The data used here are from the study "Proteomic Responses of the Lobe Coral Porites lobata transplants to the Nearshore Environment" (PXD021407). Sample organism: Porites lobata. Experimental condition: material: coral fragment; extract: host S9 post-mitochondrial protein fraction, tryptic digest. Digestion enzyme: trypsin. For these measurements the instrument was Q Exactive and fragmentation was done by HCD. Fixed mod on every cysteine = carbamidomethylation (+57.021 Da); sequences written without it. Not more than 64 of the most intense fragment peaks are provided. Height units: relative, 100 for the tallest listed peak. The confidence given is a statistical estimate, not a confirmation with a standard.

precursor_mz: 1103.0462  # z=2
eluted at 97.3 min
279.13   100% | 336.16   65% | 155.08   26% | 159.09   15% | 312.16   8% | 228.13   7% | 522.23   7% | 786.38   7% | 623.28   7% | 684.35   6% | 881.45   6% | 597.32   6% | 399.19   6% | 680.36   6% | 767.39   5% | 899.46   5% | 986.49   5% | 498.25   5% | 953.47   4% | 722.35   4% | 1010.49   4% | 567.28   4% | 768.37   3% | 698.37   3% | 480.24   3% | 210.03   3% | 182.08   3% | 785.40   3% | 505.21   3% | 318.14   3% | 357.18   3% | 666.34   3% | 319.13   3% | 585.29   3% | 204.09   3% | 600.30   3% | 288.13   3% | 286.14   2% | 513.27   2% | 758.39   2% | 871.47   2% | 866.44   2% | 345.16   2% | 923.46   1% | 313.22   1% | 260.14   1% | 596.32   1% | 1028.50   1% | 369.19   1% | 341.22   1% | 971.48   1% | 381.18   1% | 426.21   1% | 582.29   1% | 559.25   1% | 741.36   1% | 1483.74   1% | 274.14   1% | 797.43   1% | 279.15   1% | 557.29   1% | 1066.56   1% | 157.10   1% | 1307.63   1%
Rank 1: GVALGDSWISPVDSVVTWGPY
Match confidence: very strong, 99%
Modifications: none
Calculated mass: 2204.0790 Da
Error: -0.5 ppm
Bond coverage: 14 of 20
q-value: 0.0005
From protein: Carboxypeptidase (PLOB_00031943, A0ABN8P0L1)
Protein positions: 145-165
Peptide ends: one end was not made by the enzyme
Order not shown by the fragments: G1-V2, G5-D6, P11-V15
Fragment matches:
internal GP: 155.08
b2: 157.10
immonium W: 159.09
y1: 182.08
b3: 228.13
internal TW-CO: 260.14
y2: 279.13
internal LGD: 286.14
internal TW: 288.13
internal PVD: 312.16
a4: 313.22
y3-H2O: 318.14
y3: 336.16
b4: 341.22
internal TWG: 345.16
internal ALGD: 357.18
internal SPVD: 399.19
internal PVDSV: 498.25
b6: 513.27
y4: 522.23
b7-H2O: 582.29
internal PVDSVV: 597.32
b7: 600.30
y5: 623.28
y6: 722.35
a8: 758.39
b8-H2O: 768.37
b8: 786.38
a9: 871.47
b9-H2O: 881.45
b9: 899.46
b10: 986.49
b15: 1483.74